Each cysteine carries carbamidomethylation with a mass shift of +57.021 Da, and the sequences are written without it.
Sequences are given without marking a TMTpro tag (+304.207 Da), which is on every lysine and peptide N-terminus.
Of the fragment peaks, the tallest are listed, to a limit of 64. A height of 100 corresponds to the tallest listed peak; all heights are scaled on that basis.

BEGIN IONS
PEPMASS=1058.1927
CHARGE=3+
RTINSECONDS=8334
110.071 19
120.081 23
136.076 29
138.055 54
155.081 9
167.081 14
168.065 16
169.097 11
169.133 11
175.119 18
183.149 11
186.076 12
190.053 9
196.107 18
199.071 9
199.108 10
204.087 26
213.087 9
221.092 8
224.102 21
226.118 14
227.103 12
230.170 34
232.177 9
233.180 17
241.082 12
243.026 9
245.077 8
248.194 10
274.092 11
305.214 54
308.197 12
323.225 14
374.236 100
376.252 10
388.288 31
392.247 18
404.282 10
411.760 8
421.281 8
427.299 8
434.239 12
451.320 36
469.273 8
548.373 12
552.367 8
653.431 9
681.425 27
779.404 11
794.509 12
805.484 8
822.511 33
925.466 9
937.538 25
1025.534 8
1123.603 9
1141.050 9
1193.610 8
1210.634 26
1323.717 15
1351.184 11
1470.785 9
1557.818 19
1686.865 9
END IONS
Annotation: 175.12 -> y1 | 822.51 -> y5 | 411.76 -> y5^2 | 937.54 -> y6 | 469.27 -> y6^2 | 1123.60 -> y8 | 1210.63 -> y9 | 1323.72 -> y10 | 1470.79 -> y11 | 1557.82 -> y12 | 1686.87 -> y13 | 925.47 -> y14^2 | 1141.05 -> y19^2 | 1351.18 -> y23^2 | 779.40 -> b4 | 805.48 -> y5-NH3 | 1193.61 -> y9-NH3 | 681.43 -> b4-H3PO4 | 794.51 -> b5-H3PO4 | 1025.53 -> parent-H3PO4^3 | 308.20 -> int PPL | 421.28 -> int PPLI | 120.08 -> immonium F | 136.08 -> immonium Y | 305.21 -> intact tag
Potential peptides:
* S[Phospho]PPLIGSESAYESFLSADDKASGR, probability 0.99
Modified residues: phosphorylation on S1
Theoretical neutral mass: 3171.5622 Da
Backbone bonds with an ion: 13 of 23
Protein match: Microtubule-associated protein 1B (MAP1B, P46821)
Protein positions: 1400-1423
Observed mass: 3171.556 Da

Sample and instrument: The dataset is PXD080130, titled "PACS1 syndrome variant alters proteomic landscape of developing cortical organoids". Sample from Homo sapiens. Experimental condition: material: cortical organoids. Cleavage enzyme: trypsin. Spectra from Orbitrap Fusion Lumos, fragmentation method HCD.